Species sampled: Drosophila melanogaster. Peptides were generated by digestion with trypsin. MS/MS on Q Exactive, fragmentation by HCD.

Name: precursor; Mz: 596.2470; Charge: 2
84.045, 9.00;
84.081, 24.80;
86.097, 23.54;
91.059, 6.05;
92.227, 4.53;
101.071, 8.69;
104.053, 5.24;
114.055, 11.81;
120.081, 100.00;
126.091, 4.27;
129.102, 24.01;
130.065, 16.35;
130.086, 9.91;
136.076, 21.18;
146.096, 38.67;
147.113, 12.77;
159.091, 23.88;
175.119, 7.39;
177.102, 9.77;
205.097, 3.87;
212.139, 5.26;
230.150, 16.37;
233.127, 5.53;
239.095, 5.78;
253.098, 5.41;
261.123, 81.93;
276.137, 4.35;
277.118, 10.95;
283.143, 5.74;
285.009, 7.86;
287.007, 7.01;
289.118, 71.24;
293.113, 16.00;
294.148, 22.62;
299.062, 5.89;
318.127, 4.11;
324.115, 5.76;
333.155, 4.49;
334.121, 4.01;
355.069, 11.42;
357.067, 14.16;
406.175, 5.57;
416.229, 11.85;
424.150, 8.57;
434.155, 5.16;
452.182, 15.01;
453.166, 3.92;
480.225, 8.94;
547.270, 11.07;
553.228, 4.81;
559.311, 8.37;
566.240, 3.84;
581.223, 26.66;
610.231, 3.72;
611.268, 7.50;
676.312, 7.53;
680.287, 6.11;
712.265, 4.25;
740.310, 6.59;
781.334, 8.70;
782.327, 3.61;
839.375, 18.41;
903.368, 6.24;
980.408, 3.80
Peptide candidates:
#1 [Delta:H(2)C(2)]-FDYEMWM[Oxidation]K (prob. 90%)
Calculated monoisotopic mass: 1190.4777 Da | Mass error: +1.5 ppm | Backbone bonds with an ion: 6 of 7 | Order not fixed by the main ion series: F1-D2
Peak annotations:
84.045, 9.00 imm. E-H2O;
84.081, 24.80 imm. K-NH3;
86.097, 23.54 ?;
91.059, 6.05 ?;
92.227, 4.53 ?;
101.071, 8.69 ?;
104.053, 5.24 imm. M;
114.055, 11.81 ?;
120.081, 100.00 imm. F;
126.091, 4.27 ?;
129.102, 24.01 y1-H2O;
130.065, 16.35 ?;
130.086, 9.91 y1-NH3;
136.076, 21.18 imm. Y;
146.096, 38.67 a1;
147.113, 12.77 y1;
159.091, 23.88 imm. W;
175.119, 7.39 ?;
177.102, 9.77 ?;
205.097, 3.87 ?;
212.139, 5.26 ?;
230.150, 16.37 y2-CH4SO;
233.127, 5.53 ?;
239.095, 5.78 ?;
253.098, 5.41 ?;
261.123, 81.93 a2;
276.137, 4.35 y2-H2O;
277.118, 10.95 y2-NH3;
283.143, 5.74 ?;
285.009, 7.86 ?;
287.007, 7.01 ?;
289.118, 71.24 b2;
293.113, 16.00 internal YE;
294.148, 22.62 y2;
299.062, 5.89 ?;
318.127, 4.11 internal MW;
324.115, 5.76 ?;
333.155, 4.49 ?;
334.121, 4.01 internal WM[Oxidation];
355.069, 11.42 ?;
357.067, 14.16 ?;
406.175, 5.57 ?;
416.229, 11.85 y3-CH4SO;
424.150, 8.57 internal YEM;
434.155, 5.16 ?;
452.182, 15.01 b3;
453.166, 3.92 ?;
480.225, 8.94 y3;
547.270, 11.07 y4-CH4SO;
553.228, 4.81 a4;
559.311, 8.37 ?;
566.240, 3.84 ?;
581.223, 26.66 b4;
610.231, 3.72 internal YEMW;
611.268, 7.50 y4;
676.312, 7.53 y5-CH4SO;
680.287, 6.11 ?;
712.265, 4.25 b5;
740.310, 6.59 y5;
781.334, 8.70 ?;
782.327, 3.61 ?;
839.375, 18.41 y6-CH4SO;
903.368, 6.24 y6;
980.408, 3.80 ?